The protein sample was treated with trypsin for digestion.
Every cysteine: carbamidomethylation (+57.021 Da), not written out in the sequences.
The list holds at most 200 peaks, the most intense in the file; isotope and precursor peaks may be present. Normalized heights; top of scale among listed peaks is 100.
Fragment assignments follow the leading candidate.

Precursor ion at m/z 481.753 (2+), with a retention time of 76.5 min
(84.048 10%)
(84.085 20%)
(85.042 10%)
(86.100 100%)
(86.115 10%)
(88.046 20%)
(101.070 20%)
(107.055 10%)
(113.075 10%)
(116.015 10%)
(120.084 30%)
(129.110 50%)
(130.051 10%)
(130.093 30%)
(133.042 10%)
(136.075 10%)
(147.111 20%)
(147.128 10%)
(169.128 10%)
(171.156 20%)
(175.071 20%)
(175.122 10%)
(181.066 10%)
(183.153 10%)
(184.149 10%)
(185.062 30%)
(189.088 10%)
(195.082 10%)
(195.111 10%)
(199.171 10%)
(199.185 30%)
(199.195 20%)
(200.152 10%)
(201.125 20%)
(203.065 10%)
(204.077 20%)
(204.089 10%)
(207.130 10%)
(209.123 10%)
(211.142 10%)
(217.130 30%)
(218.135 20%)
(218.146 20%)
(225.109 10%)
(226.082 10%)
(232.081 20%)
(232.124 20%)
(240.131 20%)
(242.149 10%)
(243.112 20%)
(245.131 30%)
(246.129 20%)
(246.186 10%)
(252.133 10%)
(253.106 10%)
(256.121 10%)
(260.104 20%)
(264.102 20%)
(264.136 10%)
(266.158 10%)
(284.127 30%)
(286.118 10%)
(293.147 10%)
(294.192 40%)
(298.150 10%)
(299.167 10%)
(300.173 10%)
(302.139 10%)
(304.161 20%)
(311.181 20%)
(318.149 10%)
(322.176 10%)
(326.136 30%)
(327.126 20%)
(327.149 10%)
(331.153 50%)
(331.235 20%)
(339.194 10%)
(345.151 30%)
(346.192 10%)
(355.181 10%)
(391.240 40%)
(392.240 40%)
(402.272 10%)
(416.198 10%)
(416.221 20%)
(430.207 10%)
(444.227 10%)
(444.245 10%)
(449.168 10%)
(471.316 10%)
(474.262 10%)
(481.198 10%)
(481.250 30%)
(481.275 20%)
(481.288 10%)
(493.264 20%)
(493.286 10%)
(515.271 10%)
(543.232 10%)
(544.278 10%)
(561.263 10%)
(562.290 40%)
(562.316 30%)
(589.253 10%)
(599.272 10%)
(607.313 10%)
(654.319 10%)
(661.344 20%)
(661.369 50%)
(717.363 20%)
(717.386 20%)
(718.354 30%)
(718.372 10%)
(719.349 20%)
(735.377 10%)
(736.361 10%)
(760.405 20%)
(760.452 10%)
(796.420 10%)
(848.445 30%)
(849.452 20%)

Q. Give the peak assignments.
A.
immonium C(cam)	133.042
y1	147.111
a2	175.071
b2-H2O	185.062
y2-NH3	201.125
b2	203.065
y2	218.146
b3-H2O	284.127
b3	302.139
y3	331.235
y4	402.272
b5-H2O	543.232
y5	562.290
y6	661.369
y7	760.452

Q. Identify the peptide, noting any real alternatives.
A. DSVVCALAK
Confidence: near certain, 99%

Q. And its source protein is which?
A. Cytosine-specific methyltransferase (BIZ48_03590, A0A1Q9J9J9, Helicobacter pylori), residues 194 to 202; it is shared, with other genes numbering 13.